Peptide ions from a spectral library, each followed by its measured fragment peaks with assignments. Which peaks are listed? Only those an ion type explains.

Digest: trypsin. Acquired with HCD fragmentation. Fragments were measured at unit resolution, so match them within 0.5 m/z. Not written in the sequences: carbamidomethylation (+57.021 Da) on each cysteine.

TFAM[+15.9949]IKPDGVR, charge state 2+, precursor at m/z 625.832
    120.08 / 210 "imm(F)"
    175.06 / 225 "y_1"
    221.20 / 537 "a_2"
    249.14 / 420 "b_2"
    320.27 / 356 "b_3"
    331.26 / 499 "y_3"
    467.27 / 328 "b_4"
    502.09 / 421 "y_9^2+"
    543.38 / 999 "y_5"
    580.40 / 234 "b_5"
    616.58 / 951 "precursor-H2O^2+"
    671.44 / 583 "y_6"
    784.58 / 290 "y_7"
Assignment confidence: 0.99

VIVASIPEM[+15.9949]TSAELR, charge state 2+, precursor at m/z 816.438
    185.23 / 231 "a_2"
    213.24 / 247 "b_2"
    284.24 / 85 "a_3"
    288.25 / 91 "y_2"
    312.43 / 99 "b_3"
    383.25 / 65 "b_4"
    452.35 / 232 "b_5-H2O"
    470.50 / 82 "b_5"
    525.48 / 112 "y_9^2+"
    565.44 / 86 "b_6-H2O"
    938.74 / 77 "b_9-H2O"
    1049.76 / 999 "y_9"
    1050.80 / 621 "y_9 M+1"
    1162.79 / 130 "y_10"
    1216.00 / 95 "b_12"
    1250.06 / 104 "y_11"
    1320.79 / 66 "y_12"
Assignment confidence: 0.99

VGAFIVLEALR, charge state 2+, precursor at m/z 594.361
    120.15 / 295 "imm(F)"
    157.13 / 306 "b_2"
    175.07 / 159 "y_1"
    228.20 / 110 "b_3"
    347.19 / 245 "a_4"
    488.47 / 281 "y_4 or b_5"
    601.43 / 255 "y_5"
    700.54 / 999 "y_6"
    701.44 / 235 "y_6 M+1"
    813.69 / 437 "y_7"
    1031.94 / 115 "y_9"
    1088.89 / 139 "y_10"
Assignment confidence: 0.99

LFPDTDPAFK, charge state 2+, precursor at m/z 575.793
    120.12 / 751 "imm(F)"
    129.17 / 269 "y_1-H2O"
    147.10 / 375 "y_1"
    233.18 / 594 "a_2"
    261.26 / 475 "b_2"
    294.28 / 235 "y_2"
    365.23 / 172 "y_3"
    445.80 / 968 "y_8^2+"
    462.34 / 999 "y_4"
    678.48 / 283 "y_6"
    793.47 / 722 "y_7"
    890.58 / 924 "y_8"
    891.56 / 292 "y_8 M+1"
    1037.75 / 325 "y_9"
Assignment confidence: 0.99

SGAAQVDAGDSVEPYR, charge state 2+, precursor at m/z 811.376
    175.22 / 117 "y_1"
    216.21 / 410 "b_3"
    287.20 / 275 "b_4"
    397.14 / 116 "b_5-H2O"
    415.27 / 155 "b_5"
    418.27 / 65 "y_3-NH3"
    435.32 / 554 "y_3"
    497.16 / 107 "y_9^2+ or b_6-NH3"
    514.34 / 202 "b_6"
    564.39 / 190 "y_4"
    629.25 / 60 "b_7"
    663.64 / 66 "y_5"
    750.48 / 271 "y_6"
    751.46 / 75 "y_6 M+1"
    865.62 / 64 "y_7"
    922.56 / 456 "y_8"
    923.54 / 125 "y_8 M+1"
    993.70 / 407 "y_9"
    1108.68 / 999 "y_10"
    1109.57 / 266 "y_10 M+1"
    1207.77 / 470 "y_11"
    1208.74 / 150 "y_11 M+1"
    1335.83 / 250 "y_12"
Assignment confidence: 0.99